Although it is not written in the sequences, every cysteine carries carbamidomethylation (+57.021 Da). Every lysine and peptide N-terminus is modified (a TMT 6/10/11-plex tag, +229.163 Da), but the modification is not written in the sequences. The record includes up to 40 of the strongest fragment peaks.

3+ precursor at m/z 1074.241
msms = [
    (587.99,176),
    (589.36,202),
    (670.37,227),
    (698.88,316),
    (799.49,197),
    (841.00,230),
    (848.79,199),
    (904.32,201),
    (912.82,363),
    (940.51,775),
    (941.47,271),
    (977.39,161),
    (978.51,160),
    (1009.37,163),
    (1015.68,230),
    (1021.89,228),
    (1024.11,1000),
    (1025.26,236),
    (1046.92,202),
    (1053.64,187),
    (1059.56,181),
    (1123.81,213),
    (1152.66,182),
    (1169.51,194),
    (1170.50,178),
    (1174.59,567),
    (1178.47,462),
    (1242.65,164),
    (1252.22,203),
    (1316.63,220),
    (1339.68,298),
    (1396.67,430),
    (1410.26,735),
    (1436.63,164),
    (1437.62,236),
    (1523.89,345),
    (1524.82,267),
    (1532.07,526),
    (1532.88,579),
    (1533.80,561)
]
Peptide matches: {"GDTGAKGEP(ox)GPVGVQGPP(ox)GPAGEEGKR": "60%"}
Peak identities: 1024.11 y_19^2+ | 940.51 y_25^3+ | 1410.26 y_25^2+ | 1174.59 b_8 | 1396.67 y_12 | 912.82 b_15^2+ | 1523.89 b_26^2+ | 698.88 y_12^2+ | 1339.68 y_11 | 841.00 y_15^2+ | 670.37 y_11^2+ | 1316.63 b_24^2+ | 1123.81 b_20^2+ | 1252.22 b_23^2+ | 589.36 y_3 | 1046.92 b_18^2+ | 848.79 b_14^2+ | 799.49 b_13^2+ | 587.99 b_8^2+ | 1242.65 y_10

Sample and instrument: Material from Homo sapiens was analysed. Digestion protease: trypsin. The measurements used Orbitrap Fusion as the mass spectrometer and CID for fragmentation. MS2 resolution: low (0.5 m/z tolerance).